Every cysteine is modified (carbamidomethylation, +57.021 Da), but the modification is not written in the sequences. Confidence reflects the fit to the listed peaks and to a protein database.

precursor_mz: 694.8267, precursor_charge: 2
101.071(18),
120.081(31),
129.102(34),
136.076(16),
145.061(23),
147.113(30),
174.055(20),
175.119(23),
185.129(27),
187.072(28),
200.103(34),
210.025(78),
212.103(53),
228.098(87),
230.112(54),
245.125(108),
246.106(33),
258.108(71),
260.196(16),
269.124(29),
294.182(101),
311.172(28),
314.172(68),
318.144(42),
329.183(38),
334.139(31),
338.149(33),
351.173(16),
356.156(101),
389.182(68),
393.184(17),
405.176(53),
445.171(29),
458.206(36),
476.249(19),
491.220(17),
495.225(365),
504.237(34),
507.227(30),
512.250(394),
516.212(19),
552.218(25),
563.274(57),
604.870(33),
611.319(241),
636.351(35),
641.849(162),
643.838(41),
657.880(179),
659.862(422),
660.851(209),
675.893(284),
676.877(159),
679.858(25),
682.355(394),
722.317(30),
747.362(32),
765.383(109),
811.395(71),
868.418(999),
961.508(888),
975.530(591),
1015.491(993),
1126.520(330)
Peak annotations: 147.113 y1, 294.182 y2, 512.250 y3, 611.319 y4, 682.355 y5, 811.395 y6, 868.418 y7, 1015.491 y8, 145.061 b2, 246.106 b3, 129.102 y1-H2O, 495.225 y3-NH3, 1126.520 y9-NH3, 563.274 y9-H2O(2+), 228.098 b3-H2O, 356.156 b4-H2O, 187.072 int. GE, 212.103 int. TQ-H2O, 230.112 int. TQ, 258.108 int. GEA, 318.144 int. VW(diox), 334.139 int. FGE, 389.182 int. AVW(diox), 405.176 int. FGEA, 101.071 imm. Q, 120.081 imm. F
Interpretation: SGTQFGEAVW(diox)FK
Chance of being right: 0.90
Modifications: dioxidation on W10 | Monoisotopic mass: 1387.6408 Da | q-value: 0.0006 | Neutral mass: 1387.639 Da | Order taken from the database: S1-G2

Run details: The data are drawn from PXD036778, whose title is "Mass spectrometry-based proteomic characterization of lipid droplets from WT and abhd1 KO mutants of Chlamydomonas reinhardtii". organism=Chlamydomonas reinhardtii. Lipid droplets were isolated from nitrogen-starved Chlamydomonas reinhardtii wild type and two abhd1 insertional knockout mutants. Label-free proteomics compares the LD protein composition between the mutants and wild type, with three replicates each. Experimental condition: material: isolated lipid droplets; treatment: nitrogen starvation; genotype: wild type. Digested with trypsin. The measurements were made on Q Exactive HF.